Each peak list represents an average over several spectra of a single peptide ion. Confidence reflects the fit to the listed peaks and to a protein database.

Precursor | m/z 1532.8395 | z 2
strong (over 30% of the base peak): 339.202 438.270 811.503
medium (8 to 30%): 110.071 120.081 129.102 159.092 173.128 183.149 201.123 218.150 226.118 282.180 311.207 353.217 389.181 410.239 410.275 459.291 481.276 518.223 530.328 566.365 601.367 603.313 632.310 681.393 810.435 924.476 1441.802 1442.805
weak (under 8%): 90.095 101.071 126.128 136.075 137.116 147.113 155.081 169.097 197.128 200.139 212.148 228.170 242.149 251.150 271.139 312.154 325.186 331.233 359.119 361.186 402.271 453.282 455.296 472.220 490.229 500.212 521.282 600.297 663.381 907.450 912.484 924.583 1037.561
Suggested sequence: IGQVK[+42.0106]DENITVVWVPGAYELPLAAGALAK (90%)
Formula: C142H226N34O41; Matched intensity: 25%; Bond coverage: 10 of 28; From protein: 6,7-dimethyl-8-ribityllumazine synthase (ribE, P61714)
Ion assignments: 811.503 y9, 129.102 y1-H2O, 1442.805 y15 iso1, 459.291 y5, 1441.802 y15, 530.328 y6, 601.367 y7, 201.123 y2-NH3, 218.150 y2, 159.092 imm W, 136.075 imm Y, 924.583 y10, 331.233 y3, 147.113 y1, 101.071 imm Q, 402.271 y4, 200.139 y2-H2O

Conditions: Taxon: Escherichia coli. Fragmentation | HCD.